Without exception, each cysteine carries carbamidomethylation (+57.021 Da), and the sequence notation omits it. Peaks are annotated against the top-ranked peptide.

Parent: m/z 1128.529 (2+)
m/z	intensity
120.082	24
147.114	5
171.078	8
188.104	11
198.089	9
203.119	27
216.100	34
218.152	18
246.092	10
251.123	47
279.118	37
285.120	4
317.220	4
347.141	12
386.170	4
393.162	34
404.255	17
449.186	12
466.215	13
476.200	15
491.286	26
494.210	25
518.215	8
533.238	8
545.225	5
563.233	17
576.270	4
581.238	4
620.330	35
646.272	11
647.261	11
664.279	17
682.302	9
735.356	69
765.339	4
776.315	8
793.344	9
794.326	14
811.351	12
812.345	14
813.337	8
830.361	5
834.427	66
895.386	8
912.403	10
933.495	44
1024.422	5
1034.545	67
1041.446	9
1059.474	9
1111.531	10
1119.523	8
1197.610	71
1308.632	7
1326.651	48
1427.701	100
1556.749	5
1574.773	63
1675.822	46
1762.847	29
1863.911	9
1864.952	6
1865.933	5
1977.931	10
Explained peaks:
m/z 147.11: y1 +K
m/z 218.15: y2 +A
m/z 317.22: y3 +V
m/z 404.26: y4 +S
m/z 491.29: y5 +S
m/z 620.33: y6 +E
m/z 735.36: y7 +D
m/z 834.43: y8 +V
m/z 933.50: y9 +V
m/z 1034.55: y10 +T
m/z 1197.61: y11 +Y
m/z 1326.65: y12 +E
m/z 1427.70: y13 +T
m/z 1574.77: y14 +F
m/z 1675.82: y15 +T
m/z 1762.85: y16 +S
m/z 1863.91: y17 +T
m/z 1977.93: y18 +N
m/z 279.12: b2 +FM
m/z 393.16: b3 +N
m/z 494.21: b4 +T
m/z 581.24: b5 +S
m/z 1308.63: y12-H2O
m/z 1556.75: y14-H2O
m/z 476.20: b4-H2O
m/z 563.23: b5-H2O
m/z 664.28: b6-H2O
m/z 811.35: b7-H2O
m/z 912.40: b8-H2O
m/z 1041.45: b9-H2O
m/z 251.12: a2
m/z 466.22: a4
m/z 1119.52: precursor-H2O 2+
m/z 188.10: internal-NT-CO
m/z 198.09: internal-NT-H2O
m/z 216.10: internal-NT
m/z 246.09: internal-MN
m/z 347.14: internal-MNT
m/z 120.08: F immonium
Match: FMNTSTFTEYTVVDESSVAK 99%
PTMs: none | Share of listed intensity explained: 83% | Organism: Homo sapiens | Neutral mass: 2255.043 Da | Order taken from the database: F1-M2

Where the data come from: Sample source (organism): Homo sapiens. Fragmentation by HCD.